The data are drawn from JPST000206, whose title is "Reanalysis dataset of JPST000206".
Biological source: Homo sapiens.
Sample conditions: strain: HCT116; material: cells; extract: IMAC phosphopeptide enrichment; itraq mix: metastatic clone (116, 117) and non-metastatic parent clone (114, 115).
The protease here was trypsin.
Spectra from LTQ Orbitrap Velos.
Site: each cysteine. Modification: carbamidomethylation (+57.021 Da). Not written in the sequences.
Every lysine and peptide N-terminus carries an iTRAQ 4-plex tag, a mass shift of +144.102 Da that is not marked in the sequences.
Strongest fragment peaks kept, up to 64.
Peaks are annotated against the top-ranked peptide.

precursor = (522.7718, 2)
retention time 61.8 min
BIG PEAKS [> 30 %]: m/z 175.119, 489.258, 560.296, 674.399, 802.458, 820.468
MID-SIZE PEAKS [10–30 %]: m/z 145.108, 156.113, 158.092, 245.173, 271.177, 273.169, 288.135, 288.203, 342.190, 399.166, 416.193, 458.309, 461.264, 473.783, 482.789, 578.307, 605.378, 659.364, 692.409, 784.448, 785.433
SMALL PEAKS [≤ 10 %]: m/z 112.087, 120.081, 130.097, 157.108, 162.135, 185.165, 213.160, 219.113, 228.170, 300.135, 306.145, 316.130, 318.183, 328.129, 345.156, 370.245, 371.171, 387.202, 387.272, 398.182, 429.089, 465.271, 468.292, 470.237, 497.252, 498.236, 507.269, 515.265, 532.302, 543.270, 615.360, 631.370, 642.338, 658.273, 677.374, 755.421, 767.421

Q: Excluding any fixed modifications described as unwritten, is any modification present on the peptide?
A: Yes, report phosphorylation on S2.

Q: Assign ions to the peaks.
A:
m/z 112.087: R-NH3 immonium
m/z 120.081: F immonium
m/z 145.108: intact tag
m/z 157.108: y1-H2O
m/z 158.092: y1-NH3
m/z 175.119: y1
m/z 185.165: int(VL-CO)
m/z 213.160: int(VL)
m/z 219.113: int(FA)
m/z 245.173: a1
m/z 271.177: y2-NH3
m/z 273.169: b1
m/z 288.203: y2
m/z 318.183: int(FAV)
m/z 342.190: b2-H3PO4
m/z 370.245: y3-NH3
m/z 387.272: y3
m/z 458.309: y4
m/z 473.783: precursor-H3PO4++
m/z 489.258: b3-H3PO4
m/z 560.296: b4-H3PO4
m/z 605.378: y5
m/z 658.273: b4
m/z 659.364: b5-H3PO4
m/z 674.399: y6-H3PO4

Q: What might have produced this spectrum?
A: QS(+79.97)FAVLR (prob. 99%)

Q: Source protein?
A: Protein phosphatase Slingshot homolog 3 (SSH3, Q8TE77), residues 36 to 42.